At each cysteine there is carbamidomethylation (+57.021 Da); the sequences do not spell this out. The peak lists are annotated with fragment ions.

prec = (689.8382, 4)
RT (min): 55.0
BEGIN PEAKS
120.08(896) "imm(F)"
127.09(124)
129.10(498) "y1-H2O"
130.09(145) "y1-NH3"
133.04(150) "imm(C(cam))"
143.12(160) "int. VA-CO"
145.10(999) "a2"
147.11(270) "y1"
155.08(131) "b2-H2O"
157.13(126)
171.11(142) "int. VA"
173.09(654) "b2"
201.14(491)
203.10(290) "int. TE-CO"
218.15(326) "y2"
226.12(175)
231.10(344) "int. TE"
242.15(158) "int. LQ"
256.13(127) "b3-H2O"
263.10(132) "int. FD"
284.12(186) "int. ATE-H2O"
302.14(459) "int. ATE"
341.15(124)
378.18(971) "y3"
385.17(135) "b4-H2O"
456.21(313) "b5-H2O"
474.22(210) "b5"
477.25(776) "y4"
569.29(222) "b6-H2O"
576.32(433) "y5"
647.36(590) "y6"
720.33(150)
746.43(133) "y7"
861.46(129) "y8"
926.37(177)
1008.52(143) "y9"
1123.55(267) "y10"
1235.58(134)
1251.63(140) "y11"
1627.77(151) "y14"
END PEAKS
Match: TATEALQAGNTAFDNKDFDVAVVCAK - very strong
Mods: only the fixed ones
Chemical formula: C118H186N32O42S
Calculated mass: 2755.3123 Da
Error: +4.1 ppm
Matched intensity: 88%
Bonds covered: 14 of 25
Protein: DUF4398 domain-containing protein (HMPREF9195_01441, A0AA87NM54)
Protein positions: 108-133
Measured neutral mass: 2755.324 Da

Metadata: Sample conditions: material: cell pellet. Proteolysis was carried out with trypsin. For these measurements the instrument was Q Exactive.